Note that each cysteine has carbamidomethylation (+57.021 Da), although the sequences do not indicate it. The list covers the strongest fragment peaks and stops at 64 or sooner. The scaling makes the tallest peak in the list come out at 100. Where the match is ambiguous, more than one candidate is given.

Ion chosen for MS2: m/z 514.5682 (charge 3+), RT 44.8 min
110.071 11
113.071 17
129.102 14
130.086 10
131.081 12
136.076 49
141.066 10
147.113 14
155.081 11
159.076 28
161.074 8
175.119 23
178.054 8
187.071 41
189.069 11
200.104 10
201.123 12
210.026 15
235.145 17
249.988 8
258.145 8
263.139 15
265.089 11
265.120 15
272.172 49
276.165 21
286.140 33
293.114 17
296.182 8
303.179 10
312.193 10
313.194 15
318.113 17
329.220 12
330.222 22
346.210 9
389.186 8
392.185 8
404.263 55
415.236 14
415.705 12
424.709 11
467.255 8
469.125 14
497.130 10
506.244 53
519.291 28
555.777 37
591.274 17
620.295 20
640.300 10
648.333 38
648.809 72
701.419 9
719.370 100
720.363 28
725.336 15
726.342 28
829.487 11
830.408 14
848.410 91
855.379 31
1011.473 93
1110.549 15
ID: GGMGEVYEAEDTRK (prob. 99%)
PTMs: none | Calculated mass: 1540.6828 Da | Error: -0.0 ppm | Intensity explained: 65% | Backbone bonds with an ion: 10 of 13 | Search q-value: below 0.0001 | From protein: Serine/threonine-protein kinase PknD (pknD, P9WI79) | Location: 24-37 | Organism: Mycobacterium tuberculosis | Precursor neutral mass: 1540.683 Da | Stretches of unproven order: G1-M3, T12-R13
Matched peaks:
129.102	y1-H2O
130.086	y1-NH3
136.076	imm. Y
147.113	y1
159.076	internal GE-CO
161.074	internal GM-CO
187.071	internal GE
189.069	internal GM
235.145	internal VY-CO
263.139	internal VY
265.120	internal YE-CO
286.140	internal GEV
293.114	internal YE
318.113	internal MGE
392.185	internal EVY
404.263	y3
415.705	y7-H2O²⁺
424.709	y7²⁺
506.244	y8²⁺
519.291	y4
555.777	y9²⁺
620.295	y10²⁺
640.300	y11-NH3²⁺
648.333	y5
648.809	y11²⁺
719.370	y6
830.408	y7-H2O
848.410	y7
1011.473	y8
1110.549	y9

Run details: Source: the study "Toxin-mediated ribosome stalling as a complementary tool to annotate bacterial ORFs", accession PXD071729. Sample: Mycobacterium tuberculosis H37Rv. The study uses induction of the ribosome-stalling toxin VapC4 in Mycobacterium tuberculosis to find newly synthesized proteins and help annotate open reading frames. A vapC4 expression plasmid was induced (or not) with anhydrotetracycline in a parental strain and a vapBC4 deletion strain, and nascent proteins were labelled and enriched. Digest: trypsin. For these measurements the instrument was Orbitrap Eclipse.